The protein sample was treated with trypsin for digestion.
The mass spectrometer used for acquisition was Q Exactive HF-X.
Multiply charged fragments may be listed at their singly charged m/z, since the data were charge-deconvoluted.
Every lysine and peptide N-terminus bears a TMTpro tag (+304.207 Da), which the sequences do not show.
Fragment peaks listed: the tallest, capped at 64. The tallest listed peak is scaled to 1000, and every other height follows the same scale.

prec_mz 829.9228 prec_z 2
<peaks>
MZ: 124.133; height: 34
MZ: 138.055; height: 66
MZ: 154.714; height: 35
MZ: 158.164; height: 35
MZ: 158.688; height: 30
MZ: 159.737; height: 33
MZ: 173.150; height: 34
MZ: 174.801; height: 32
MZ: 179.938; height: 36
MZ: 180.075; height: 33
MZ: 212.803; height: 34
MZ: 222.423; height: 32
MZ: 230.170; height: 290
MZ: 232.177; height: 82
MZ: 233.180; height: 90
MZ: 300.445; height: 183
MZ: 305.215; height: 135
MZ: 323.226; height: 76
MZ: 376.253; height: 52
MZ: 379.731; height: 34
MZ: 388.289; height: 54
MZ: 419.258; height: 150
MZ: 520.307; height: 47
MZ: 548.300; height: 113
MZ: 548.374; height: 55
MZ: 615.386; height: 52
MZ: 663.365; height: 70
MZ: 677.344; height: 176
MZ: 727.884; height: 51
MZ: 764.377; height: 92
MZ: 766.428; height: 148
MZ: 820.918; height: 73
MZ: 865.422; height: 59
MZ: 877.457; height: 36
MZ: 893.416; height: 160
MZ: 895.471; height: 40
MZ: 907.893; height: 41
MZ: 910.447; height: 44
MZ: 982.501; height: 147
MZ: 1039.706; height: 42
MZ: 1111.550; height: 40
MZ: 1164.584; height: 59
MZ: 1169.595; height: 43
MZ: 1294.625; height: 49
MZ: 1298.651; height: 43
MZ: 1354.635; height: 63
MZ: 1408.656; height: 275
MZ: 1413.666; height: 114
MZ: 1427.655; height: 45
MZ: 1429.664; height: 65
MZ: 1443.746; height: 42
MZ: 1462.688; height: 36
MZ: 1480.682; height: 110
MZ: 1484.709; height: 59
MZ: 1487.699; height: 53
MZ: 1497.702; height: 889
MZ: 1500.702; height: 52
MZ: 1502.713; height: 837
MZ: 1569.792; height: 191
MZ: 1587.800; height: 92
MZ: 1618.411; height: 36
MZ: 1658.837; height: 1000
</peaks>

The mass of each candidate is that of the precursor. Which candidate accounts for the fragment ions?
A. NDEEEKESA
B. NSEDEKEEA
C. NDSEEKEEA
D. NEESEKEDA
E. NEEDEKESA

It's D: NEESEKEDA. The matched b and y ions number 2 for A, 2 for B, 2 for C, 12 for D and 6 for E.

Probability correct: 99%
Fragment ions: 766.428 y4, 895.471 y5, 982.501 y6, 1111.550 y7, 419.258 b1, 548.300 b2, 677.344 b3, 764.377 b4, 893.416 b5, 663.365 b6++, 727.884 b7++, 1569.792 b8, 877.457 y5-H2O, 520.307 a2, 865.422 a5, 820.918 p-H2O++, 1658.837 p, 305.215 tag ion